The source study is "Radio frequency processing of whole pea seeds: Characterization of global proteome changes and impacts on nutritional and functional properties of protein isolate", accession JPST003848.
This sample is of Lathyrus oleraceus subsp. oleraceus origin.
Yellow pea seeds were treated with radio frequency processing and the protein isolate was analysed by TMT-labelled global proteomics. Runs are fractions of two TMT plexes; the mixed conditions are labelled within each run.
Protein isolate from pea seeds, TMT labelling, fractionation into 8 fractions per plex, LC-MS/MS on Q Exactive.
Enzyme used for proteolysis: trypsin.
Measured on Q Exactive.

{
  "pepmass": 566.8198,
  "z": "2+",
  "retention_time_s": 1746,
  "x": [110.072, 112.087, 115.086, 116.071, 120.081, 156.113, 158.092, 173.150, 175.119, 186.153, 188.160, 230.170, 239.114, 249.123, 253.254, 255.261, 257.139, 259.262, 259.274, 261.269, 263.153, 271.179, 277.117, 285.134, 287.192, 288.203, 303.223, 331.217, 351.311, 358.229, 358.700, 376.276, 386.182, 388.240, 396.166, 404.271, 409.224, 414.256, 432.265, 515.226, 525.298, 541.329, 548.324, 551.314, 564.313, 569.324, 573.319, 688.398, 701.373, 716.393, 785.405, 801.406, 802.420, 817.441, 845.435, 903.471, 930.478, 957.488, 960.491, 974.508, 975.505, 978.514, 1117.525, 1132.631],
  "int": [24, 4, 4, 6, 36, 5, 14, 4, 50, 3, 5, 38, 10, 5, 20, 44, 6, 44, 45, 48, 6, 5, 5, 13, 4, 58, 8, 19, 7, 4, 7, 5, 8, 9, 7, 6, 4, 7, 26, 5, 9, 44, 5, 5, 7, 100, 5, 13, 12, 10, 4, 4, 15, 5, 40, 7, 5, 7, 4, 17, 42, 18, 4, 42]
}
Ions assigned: 175.119: y(1) | 288.203: y(2) | 564.313: y(4) | 701.373: y(5) | 802.420: y(6) | 331.217: b(1) | 432.265: b(2) | 569.324: b(3) | 716.393: b(4) | 358.700: b(4)++ | 845.435: b(5) | 158.092: y(1)-NH3 | 271.179: y(2)-NH3 | 414.256: b(2)-H2O | 551.314: b(3)-H2O | 303.223: a(1) | 404.271: a(2) | 541.329: a(3) | 688.398: a(4) | 817.441: a(5) | 1132.631: precursor | 239.114: int. TH | 249.123: int. FE-CO | 257.139: int. HF-CO | 277.117: int. FE | 285.134: int. HF | 386.182: int. THF | 515.226: int. THFE | 110.072: H immonium | 112.087: R-NH3 immonium | 120.081: F immonium | 230.170: cleaved tag
First choice: (+229.16)-TTHFELR
Posterior probability: 0.99
Mods: a TMT 6/10/11-plex tag on the N-terminus
Chemical formula: C48[13C]4H82N13[15N]O14
Monoisotopic mass: 1131.6239 Da
Error: +1.0 ppm
Explained intensity: 61%
Neutral mass: 1131.625 Da
Stretches of unproven order: none